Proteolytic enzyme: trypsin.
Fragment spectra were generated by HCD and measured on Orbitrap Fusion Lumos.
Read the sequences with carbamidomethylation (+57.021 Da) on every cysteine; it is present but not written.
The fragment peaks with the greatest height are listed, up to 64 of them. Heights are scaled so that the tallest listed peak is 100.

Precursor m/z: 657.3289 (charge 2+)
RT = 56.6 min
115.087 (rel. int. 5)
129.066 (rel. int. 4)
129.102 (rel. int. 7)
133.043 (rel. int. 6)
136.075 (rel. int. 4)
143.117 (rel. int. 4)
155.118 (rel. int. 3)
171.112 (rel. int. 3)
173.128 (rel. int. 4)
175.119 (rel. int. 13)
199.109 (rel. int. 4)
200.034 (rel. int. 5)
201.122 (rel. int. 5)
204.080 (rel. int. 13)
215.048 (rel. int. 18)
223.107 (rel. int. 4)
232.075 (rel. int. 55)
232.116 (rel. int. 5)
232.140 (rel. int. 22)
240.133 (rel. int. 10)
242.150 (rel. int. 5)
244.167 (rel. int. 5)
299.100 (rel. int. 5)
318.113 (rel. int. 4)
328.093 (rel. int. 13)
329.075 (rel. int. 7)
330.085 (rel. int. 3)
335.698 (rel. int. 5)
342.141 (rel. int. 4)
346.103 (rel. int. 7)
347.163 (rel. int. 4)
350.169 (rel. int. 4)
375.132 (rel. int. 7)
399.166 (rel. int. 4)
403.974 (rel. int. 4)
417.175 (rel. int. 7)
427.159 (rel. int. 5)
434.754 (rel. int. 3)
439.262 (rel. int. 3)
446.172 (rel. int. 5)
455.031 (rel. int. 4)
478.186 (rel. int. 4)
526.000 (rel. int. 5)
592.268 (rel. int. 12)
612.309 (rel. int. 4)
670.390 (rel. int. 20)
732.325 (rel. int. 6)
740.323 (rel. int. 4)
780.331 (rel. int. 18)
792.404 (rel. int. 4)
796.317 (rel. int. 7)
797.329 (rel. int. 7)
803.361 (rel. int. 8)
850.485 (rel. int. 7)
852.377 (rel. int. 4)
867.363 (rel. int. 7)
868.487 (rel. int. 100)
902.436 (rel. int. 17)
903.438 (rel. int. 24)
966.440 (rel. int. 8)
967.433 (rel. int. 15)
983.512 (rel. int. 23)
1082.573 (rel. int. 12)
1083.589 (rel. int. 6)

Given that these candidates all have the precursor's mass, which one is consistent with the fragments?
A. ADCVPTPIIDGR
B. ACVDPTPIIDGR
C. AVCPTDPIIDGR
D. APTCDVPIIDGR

B, peptide ACVDPTPIIDGR.

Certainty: very high, 99%
Assignments:
133.04	imm. C(cam)
171.11	int(PT-CO)
175.12	y1+
199.11	int(PT)
204.08	a2+
232.08	b2+
232.14	y2+
335.70	y6++
347.16	y3+
375.13	int(CVD)
434.75	y8++
446.17	b4+
670.39	y6+
850.49	y8-H2O+
868.49	y8+
983.51	y9+
1082.57	y10+